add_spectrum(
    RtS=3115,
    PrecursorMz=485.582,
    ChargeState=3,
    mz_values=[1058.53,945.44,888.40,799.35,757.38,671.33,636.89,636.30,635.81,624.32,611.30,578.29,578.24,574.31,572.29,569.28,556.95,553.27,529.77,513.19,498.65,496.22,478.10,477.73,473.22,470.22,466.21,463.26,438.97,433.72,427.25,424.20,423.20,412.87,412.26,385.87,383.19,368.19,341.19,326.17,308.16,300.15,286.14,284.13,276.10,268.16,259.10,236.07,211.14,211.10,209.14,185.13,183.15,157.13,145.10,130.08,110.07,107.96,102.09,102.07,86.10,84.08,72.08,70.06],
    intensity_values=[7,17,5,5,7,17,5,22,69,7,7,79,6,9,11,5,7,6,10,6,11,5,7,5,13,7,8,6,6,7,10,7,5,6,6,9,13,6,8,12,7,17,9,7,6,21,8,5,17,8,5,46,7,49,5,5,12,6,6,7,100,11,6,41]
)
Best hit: LADPLGMSVHEASK (prob. 0.99)
Intensity explained: 69%
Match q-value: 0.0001
Protein: Hydantoinase/oxoprolinase family protein (hyuA, I3R9W6)
Protein's organism: Haloferax mediterranei
Peak labels: 286.14: y5^2, 757.38: y7, 945.44: y9, 1058.53: y10, 529.77: y10^2, 578.29: y11^2, 385.87: y11^3, 635.81: y12^2, 424.20: y12^3, 671.33: y13^2, 185.13: b2, 300.15: b3, 611.30: b12^2, 130.08: y1-17, 553.27: y5-18, 569.28: y11-18^2, 157.13: a2, 183.15: int PL-28, 211.14: int PL, 268.16: int PLG, 326.17: int DPL, 383.19: int DPLG, 70.06: imm(P), 72.08: imm(V), 84.08: imm(K-17), 86.10: imm(L/I), 110.07: imm(H)

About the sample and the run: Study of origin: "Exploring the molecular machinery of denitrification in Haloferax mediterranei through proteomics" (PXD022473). This sample is of Haloferax mediterranei ATCC 33500 origin. Conditions of this sample: strain: R-4 (ATCC 33500); material: membrane fraction (detergent micelles); genotype: wild type; treatment: anaerobic with 50 mM nitrate (denitrifying); time: 6 days anaerobic incubation; medium: 20% salt water with 0.5% yeast extract; extract: Triton X-100 solubilised membrane proteins; method: reversed-phase peptide LC, positive ESI QTOF, Auto MS/MS. The digestion used trypsin. Fragmentation | CID.